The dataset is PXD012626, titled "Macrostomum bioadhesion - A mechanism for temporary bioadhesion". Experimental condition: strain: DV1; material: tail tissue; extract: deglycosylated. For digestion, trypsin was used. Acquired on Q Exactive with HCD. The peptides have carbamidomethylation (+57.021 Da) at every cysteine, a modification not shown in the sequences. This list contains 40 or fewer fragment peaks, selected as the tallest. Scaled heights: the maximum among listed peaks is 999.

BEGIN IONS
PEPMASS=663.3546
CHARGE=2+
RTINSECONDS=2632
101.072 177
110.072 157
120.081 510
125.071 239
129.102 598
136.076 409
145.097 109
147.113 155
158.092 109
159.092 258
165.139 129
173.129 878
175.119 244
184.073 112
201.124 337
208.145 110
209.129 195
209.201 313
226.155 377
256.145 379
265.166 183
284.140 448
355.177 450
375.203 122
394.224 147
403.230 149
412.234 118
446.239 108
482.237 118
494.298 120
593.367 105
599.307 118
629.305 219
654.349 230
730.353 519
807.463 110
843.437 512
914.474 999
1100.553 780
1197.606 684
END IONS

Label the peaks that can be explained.
175.12 (y1), 482.24 (y4), 629.31 (y5), 730.35 (y6), 843.44 (y7), 914.47 (y8), 1100.55 (y9), 1197.61 (y10), 599.31 (y10 2+), 226.16 (b2), 412.23 (b3), 158.09 (y1-NH3), 208.15 (b2-H2O), 209.13 (b2-NH3), 394.22 (b3-H2O), 654.35 (parent-H2O 2+), 256.15 (int. PW-CO), 284.14 (int. PW), 355.18 (int. PWA), 120.08 (Imm-F), 136.08 (Imm-Y), 159.09 (Imm-W)

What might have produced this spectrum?
KPWALTFSYGR - 0.99

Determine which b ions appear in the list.
b2 and b3.

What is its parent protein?
Fructose-bisphosphate aldolase (A0A1I8GQU2), residues 294 to 304.

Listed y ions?
y1, y4, y5, y6, y7, y8, y9 and y10.